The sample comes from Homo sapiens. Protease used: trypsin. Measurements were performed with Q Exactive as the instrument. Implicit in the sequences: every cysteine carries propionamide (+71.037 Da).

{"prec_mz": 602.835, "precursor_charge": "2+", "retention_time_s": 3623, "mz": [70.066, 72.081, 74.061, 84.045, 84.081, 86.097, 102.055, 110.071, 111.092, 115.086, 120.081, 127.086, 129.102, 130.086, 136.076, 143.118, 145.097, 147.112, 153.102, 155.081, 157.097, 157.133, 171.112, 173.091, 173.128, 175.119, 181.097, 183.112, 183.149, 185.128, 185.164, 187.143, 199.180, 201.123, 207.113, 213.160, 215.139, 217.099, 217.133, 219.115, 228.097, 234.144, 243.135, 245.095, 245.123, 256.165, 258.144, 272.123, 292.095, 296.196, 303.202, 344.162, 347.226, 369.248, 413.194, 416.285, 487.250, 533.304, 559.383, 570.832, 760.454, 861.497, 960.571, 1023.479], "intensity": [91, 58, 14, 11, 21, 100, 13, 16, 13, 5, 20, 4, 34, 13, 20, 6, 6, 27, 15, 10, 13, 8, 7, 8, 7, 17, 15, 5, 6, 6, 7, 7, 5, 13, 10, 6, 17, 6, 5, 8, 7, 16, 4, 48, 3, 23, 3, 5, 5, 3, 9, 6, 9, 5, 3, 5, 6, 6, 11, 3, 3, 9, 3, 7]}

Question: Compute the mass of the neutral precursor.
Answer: 1203.655 Da, from (m/z − 1.00728) × 2.

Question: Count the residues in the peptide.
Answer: 12 residues.

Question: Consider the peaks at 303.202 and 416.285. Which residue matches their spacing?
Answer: They sit 113.083 apart, and that matches leucine or isoleucine (L/I) (residue mass 113.084).

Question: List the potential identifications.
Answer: PM(ox)VTGTSVLGVK
Probability correct: 99%
Alternative assignments: -

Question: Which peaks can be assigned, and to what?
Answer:
ion	m/z
imm(L/I)	86.10
imm(P)	70.07
imm(V)	72.08
b(2)	245.10
y(1)-H2O	129.10
y(1)	147.11
imm(K-NH3)	84.08
b(2)-CH4SO	181.10
imm(T)	74.06
y(1)-NH3	130.09
int GV	157.10
int VT	201.12
y(9)	861.50
y(3)	303.20
int VT-CO	173.13
int LG	171.11
int VL-CO	185.16
int LG-CO	143.12
b(3)	344.16
int VL	213.16
a(2)	217.10
int VT-H2O	183.11
y(4)	416.29
int VLGV	369.25
prec-CH4SO^2	570.83
int VTG	258.14
y(8)	760.45
y(10)	960.57

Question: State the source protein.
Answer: Proteasome subunit beta type-4 (PSMB4, P28070), residues 49 to 60.